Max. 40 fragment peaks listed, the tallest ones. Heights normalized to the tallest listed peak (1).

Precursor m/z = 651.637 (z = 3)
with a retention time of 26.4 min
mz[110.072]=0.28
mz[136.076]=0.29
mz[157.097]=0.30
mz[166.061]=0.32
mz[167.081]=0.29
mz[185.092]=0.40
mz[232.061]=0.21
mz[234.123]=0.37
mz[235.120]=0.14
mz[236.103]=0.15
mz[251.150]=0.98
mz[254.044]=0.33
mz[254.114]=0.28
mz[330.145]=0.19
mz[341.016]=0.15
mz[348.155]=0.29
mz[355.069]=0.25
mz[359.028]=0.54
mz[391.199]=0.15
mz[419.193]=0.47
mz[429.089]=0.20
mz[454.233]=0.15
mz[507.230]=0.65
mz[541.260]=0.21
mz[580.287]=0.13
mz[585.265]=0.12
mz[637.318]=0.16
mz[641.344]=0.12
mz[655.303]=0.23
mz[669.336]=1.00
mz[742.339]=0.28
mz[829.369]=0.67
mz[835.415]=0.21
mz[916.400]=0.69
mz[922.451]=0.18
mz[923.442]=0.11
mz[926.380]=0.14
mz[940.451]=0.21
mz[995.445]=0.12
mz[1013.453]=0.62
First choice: IHPSYAPSSPSSSNSGSYK
Estimated probability: 99%
Modified residues: none
Formula: C84H125N23O31
Matched intensity: 71%
Bond coverage: 9 of 18
Protein: Syntabulin (SYBU, Q9NX95)
Peak annotations:
mz[110.072]=0.28 [immonium H]
mz[136.076]=0.29 [immonium Y]
mz[157.097]=0.30 [internal PS-CO]
mz[166.061]=0.32 [?]
mz[167.081]=0.29 [internal PS-H2O]
mz[185.092]=0.40 [internal PS]
mz[232.061]=0.21 [?]
mz[234.123]=0.37 [?]
mz[235.120]=0.14 [internal HP]
mz[236.103]=0.15 [?]
mz[251.150]=0.98 [b2]
mz[254.044]=0.33 [?]
mz[254.114]=0.28 [?]
mz[330.145]=0.19 [internal PSY-H2O]
mz[341.016]=0.15 [?]
mz[348.155]=0.29 [internal PSY]
mz[355.069]=0.25 [?]
mz[359.028]=0.54 [?]
mz[391.199]=0.15 [?]
mz[419.193]=0.47 [internal PSYA]
mz[429.089]=0.20 [?]
mz[454.233]=0.15 [y4]
mz[507.230]=0.65 [y10 2+]
mz[541.260]=0.21 [y5]
mz[580.287]=0.13 [b5-H2O]
mz[585.265]=0.12 [?]
mz[637.318]=0.16 [?]
mz[641.344]=0.12 [a6]
mz[655.303]=0.23 [y6]
mz[669.336]=1.00 [b6]
mz[742.339]=0.28 [y7]
mz[829.369]=0.67 [y8]
mz[835.415]=0.21 [b8-H2O]
mz[916.400]=0.69 [y9]
mz[922.451]=0.18 [?]
mz[923.442]=0.11 [?]
mz[926.380]=0.14 [?]
mz[940.451]=0.21 [b9]
mz[995.445]=0.12 [y10-H2O]
mz[1013.453]=0.62 [y10]

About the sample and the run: The material is from Homo sapiens. Which fragmentation method? HCD.